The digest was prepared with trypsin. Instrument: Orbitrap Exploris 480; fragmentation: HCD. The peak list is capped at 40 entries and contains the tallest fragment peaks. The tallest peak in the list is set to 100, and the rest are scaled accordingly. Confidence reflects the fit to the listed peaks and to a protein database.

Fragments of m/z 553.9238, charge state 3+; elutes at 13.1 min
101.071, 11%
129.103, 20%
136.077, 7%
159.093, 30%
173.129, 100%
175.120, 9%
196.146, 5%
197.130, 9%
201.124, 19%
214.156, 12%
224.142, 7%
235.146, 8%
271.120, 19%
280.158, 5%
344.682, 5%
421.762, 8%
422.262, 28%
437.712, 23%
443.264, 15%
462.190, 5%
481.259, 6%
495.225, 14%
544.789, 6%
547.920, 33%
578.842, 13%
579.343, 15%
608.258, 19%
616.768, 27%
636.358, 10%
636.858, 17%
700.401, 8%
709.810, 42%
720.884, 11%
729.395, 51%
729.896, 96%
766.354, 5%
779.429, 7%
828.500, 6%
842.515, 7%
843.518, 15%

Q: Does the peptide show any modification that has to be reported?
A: The answer is no.

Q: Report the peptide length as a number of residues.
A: Its length is 15 residues.

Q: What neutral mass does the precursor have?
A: Result 1658.750 Da; calc: (m/z − 1.00728) × 3.

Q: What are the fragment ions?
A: 709.810: y13++; 547.920: prec-H2O+++; 159.093: imm. W; 616.768: y12++; 437.712: y9++; 608.258: y12-NH3++; 495.225: y10++; 214.156: a2; 101.071: a1; 175.120: y1; 224.142: b2-H2O; 766.354: y14++; 344.682: y7++; 280.158: y6++

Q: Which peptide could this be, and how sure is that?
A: QLWQDDGEEGGGGRR (confidence 99%)

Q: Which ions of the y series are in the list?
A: y1, y6, y7, y9, y10, y12, y13 and y14.